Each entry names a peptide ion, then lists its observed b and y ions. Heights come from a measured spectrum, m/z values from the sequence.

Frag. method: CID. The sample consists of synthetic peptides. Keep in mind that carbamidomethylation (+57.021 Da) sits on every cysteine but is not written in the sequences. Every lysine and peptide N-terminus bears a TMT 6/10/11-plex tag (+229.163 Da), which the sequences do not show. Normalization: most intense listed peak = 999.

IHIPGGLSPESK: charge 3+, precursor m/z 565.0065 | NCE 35
297.20; 33 <b3++>
343.25; 22 <b1+>
345.73; 966 <b4++>
374.24; 33 <b5++>
376.28; 99 <y1+>
388.72; 252 <y5++>
402.75; 143 <b6++>
445.26; 143 <y6++>
459.29; 428 <b7++>
463.31; 329 <y2+>
480.31; 88 <b2+>
502.81; 999 <b8++>
550.81; 790 <y9++>
592.35; 187 <y3+>
593.40; 582 <b3+>
607.35; 44 <y10++>
615.86; 154 <b10++>
659.37; 77 <b11++>
689.40; 977 <y4+>
690.45; 340 <b4+>
776.44; 241 <y5+>
804.49; 33 <b6+>
889.52; 11 <y6+>
917.58; 121 <b7+>
946.54; 11 <y7+>
1003.56; 22 <y8+>
1004.61; 220 <b8+>

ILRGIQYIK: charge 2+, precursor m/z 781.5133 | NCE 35
343.25; 150 <b1+>
376.28; 999 <y1+>
390.74; 20 <y4++>
455.81; 70 <b6++>
456.34; 140 <b2+>
489.36; 380 <y2+>
537.34; 130 <b7++>
553.85; 80 <y7++>
593.88; 140 <b8++>
610.39; 150 <y8++>
612.44; 370 <b3+>
652.42; 390 <y3+>
669.46; 110 <b4+>
893.57; 150 <y5+>
910.60; 180 <b6+>
950.59; 589 <y6+>
1073.67; 270 <b7+>
1106.69; 60 <y7+>
1186.75; 639 <b8+>
1219.77; 120 <y8+>

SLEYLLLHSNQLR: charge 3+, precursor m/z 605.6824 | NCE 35
175.12; 21 <y1+>
288.20; 21 <y2+>
377.70; 510 <y6++>
416.26; 85 <y3+>
430.29; 42 <b2+>
490.79; 255 <y8++>
530.30; 234 <y4+>
547.33; 85 <y9++>
559.33; 298 <b3+>
617.34; 701 <y5+>
628.86; 85 <y10++>
643.37; 191 <b9++>
693.38; 42 <y11++>
700.39; 42 <b10++>
722.39; 383 <b4+>
749.92; 85 <y12++>
754.40; 999 <y6+>
764.42; 149 <b11++>
820.96; 213 <b12++>
835.48; 553 <b5+>
867.48; 276 <y7+>
948.56; 468 <b6+>
980.56; 85 <y8+>
1061.64; 319 <b7+>

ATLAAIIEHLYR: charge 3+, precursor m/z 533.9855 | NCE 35
175.12; 80 <y1+>
226.14; 23 <y3++>
294.67; 241 <y4++>
301.21; 23 <b1+>
338.18; 195 <y2+>
359.19; 161 <y5++>
415.73; 241 <y6++>
451.27; 310 <y3+>
472.27; 161 <y7++>
507.79; 172 <y8++>
515.34; 368 <b3+>
575.35; 253 <b9++>
586.38; 356 <b4+>
588.33; 482 <y4+>
631.89; 218 <b10++>
650.37; 23 <y11++>
657.41; 999 <b5+>
713.42; 80 <b11++>
717.37; 827 <y5+>
770.50; 666 <b6+>
830.45; 517 <y6+>
883.58; 57 <b7+>
943.54; 80 <y7+>
1012.62; 115 <b8+>
1014.57; 23 <y8+>

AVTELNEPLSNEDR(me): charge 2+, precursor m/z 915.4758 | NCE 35
301.21; 160 <b1+>
304.16; 70 <y2+>
400.28; 240 <b2+>
433.20; 20 <y3+>
487.23; 20 <y8++>
501.32; 140 <b3+>
544.25; 10 <y9++>
547.25; 40 <y4+>
600.80; 20 <y10++>
630.37; 539 <b4+>
634.28; 110 <y5+>
715.84; 70 <y12++>
743.45; 370 <b5+>
747.36; 40 <y6+>
765.38; 30 <y13++>
844.42; 969 <y7+>
857.49; 400 <b6+>
973.46; 160 <y8+>
986.54; 999 <b7+>
1083.59; 40 <b8+>
1087.50; 400 <y9+>
1196.67; 140 <b9+>
1200.59; 430 <y10+>
1283.70; 60 <b10+>
1329.63; 170 <y11+>
1397.75; 40 <b11+>
1430.68; 380 <y12+>
1526.79; 140 <b12+>
1529.74; 160 <y13+>
1641.82; 300 <b13+>

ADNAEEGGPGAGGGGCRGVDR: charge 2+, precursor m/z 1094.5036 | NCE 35
416.23; 100 <b2+>
446.24; 20 <y4+>
530.28; 30 <b3+>
601.31; 40 <b4+>
665.31; 60 <y15++>
729.83; 10 <y16++>
730.36; 140 <b5+>
829.87; 10 <y18++>
859.40; 220 <b6+>
871.89; 20 <b17++>
886.89; 929 <y19++>
900.40; 20 <b18++>
916.42; 40 <b7+>
944.40; 70 <y20++>
973.44; 80 <b8+>
990.45; 10 <y10+>
1007.45; 999 <b20++>
1070.50; 20 <b9+>
1127.52; 10 <b10+>
1198.55; 60 <b11+>
1255.58; 30 <b12+>
1312.60; 80 <b13+>
1329.61; 70 <y15+>
1369.62; 10 <b14+>
1426.64; 20 <b15+>
1458.65; 30 <y16+>
1586.67; 20 <b16+>
1742.77; 20 <b17+>
1772.77; 40 <y19+>
1898.86; 10 <b19+>